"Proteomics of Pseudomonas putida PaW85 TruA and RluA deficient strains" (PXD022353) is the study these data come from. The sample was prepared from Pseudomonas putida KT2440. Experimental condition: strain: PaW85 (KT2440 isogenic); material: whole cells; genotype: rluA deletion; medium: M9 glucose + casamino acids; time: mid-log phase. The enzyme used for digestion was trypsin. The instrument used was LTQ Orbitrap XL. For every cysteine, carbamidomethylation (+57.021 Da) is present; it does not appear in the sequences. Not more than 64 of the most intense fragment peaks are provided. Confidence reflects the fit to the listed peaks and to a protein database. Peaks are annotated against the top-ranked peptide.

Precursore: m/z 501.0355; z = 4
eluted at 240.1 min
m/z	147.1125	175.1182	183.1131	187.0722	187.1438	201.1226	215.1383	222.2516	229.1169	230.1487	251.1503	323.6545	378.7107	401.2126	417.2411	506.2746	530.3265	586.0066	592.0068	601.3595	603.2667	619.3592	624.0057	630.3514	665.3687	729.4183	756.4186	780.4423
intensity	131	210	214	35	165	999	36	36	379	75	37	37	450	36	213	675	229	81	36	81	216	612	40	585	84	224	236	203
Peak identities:
ion	m/z
y1	175.1182
y4	506.2746
y5	619.3592
y6	756.4186
y6++	378.7107
y11++	665.3687
y12++	729.4183
b2	229.1169
a2	201.1226
int. LT-CO	187.1438
int. LT	215.1383
int. TK	230.1487
int. LH	251.1503
Putative IDs:
* IDLTTKEFALLHLLMSR (probable)
Modified residues: none; Mass error: +0.0 ppm; Intensity explained: 66%; Bond coverage: 7 of 16; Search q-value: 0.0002; Protein match: Two component heavy metal response regulator (czcR-I, Q88RV0); Precursor neutral mass: 2000.113 Da